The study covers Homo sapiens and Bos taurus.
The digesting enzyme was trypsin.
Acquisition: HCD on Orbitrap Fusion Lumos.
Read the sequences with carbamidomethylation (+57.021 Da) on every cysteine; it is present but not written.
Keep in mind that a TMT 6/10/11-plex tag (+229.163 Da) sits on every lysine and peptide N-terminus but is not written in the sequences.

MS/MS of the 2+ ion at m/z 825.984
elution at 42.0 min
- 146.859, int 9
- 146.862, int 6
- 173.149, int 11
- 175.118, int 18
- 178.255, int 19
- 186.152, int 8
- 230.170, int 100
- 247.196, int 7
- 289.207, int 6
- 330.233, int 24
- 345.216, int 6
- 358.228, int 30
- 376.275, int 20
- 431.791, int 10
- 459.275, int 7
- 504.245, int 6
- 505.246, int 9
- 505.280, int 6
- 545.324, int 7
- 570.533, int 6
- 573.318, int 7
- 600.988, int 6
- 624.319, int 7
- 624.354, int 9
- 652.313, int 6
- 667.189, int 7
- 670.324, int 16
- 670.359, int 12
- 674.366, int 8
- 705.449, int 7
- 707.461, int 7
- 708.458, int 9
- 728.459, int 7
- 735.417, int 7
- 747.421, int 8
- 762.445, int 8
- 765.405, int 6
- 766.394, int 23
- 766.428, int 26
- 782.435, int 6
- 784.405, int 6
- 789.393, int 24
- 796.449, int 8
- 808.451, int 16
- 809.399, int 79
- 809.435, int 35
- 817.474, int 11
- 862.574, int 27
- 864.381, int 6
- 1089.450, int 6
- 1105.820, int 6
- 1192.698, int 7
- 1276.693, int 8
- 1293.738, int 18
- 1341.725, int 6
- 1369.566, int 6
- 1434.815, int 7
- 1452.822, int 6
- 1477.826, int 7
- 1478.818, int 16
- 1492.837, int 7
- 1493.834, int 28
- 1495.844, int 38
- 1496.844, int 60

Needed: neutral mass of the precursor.
1649.953 Da; that is (m/z − 1.00728) times 2.

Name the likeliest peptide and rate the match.
1. QTNTDKEK: firm

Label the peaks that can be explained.
230.170 [whole tag]; 330.233 [a1]; 358.228 [b1]; 376.275 [y1]; 459.275 [b2]; 545.324 [a3]; 573.318 [b3]; 674.366 [b4]; 789.393 [b5]; 817.474 [parent-NH3++]; 862.574 [y3]; 1192.698 [y6]; 1293.738 [y7]

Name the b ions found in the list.
b1, b2, b3, b4 and b5.

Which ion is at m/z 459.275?
What appears at m/z 459.275 is b2, namely the first 2 residues (QT), charge 1+.

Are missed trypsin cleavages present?
1, located after K6.

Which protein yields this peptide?
Thyroid hormone receptor-associated protein 3 (THRAP3, Q9Y2W1, Homo sapiens), residues 364 to 371; the same sequence is also encoded elsewhere (other genes: 1).